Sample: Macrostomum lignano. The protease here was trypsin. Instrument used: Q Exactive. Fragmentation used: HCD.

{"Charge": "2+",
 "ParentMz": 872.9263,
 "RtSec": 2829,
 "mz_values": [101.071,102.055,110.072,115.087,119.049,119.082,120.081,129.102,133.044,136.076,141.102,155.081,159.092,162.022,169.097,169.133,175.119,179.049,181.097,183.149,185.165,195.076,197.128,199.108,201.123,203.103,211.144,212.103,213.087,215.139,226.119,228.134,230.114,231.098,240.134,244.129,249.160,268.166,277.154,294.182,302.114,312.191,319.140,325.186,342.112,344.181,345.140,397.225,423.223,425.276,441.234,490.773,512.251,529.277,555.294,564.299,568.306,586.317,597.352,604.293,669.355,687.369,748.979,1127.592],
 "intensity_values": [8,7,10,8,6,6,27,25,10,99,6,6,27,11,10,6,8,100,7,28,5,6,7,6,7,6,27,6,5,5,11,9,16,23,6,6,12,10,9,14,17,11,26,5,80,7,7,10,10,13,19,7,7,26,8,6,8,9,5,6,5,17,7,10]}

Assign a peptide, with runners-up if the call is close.
TQDKLTPLTEYIYC[Carbamidomethyl], probability 0.99

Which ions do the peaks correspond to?
| m/z | ion |
|---|---|
| 179.049 | y1 |
| 342.112 | y2 |
| 230.114 | b2 |
| 345.140 | b3 |
| 586.317 | b5 |
| 687.369 | b6 |
| 1127.592 | b10 |
| 564.299 | b10^2 |
| 212.103 | b2-H2O |
| 213.087 | b2-NH3 |
| 568.306 | b5-H2O |
| 669.355 | b6-H2O |
| 490.773 | b9-H2O^2 |
| 555.294 | b10-H2O^2 |
| 181.097 | int. TP-H2O |
| 183.149 | int. PL-CO |
| 197.128 | int. LT-H2O |
| 199.108 | int. TP |
| 203.103 | int. TE-CO |
| 211.144 | int. PL |
| 215.139 | int. LT |
| 231.098 | int. TE |
| 244.129 | int. DK |
| 249.160 | int. YI-CO |
| 277.154 | int. YI |
| 294.182 | int. LTP-H2O |
| 312.191 | int. LTP |
| 344.181 | int. LTE |
| 425.276 | int. LTPL |
| 441.234 | int. PLTE |
| 604.293 | int. PLTEY |
| 101.071 | immonium Q |
| 102.055 | immonium E |
| 133.044 | immonium C(cam) |
| 136.076 | immonium Y |

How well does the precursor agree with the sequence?
Theoretical m/z = 872.9267, thus error = -0.5 ppm.

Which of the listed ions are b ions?
b2, b3, b5, b6 and b10.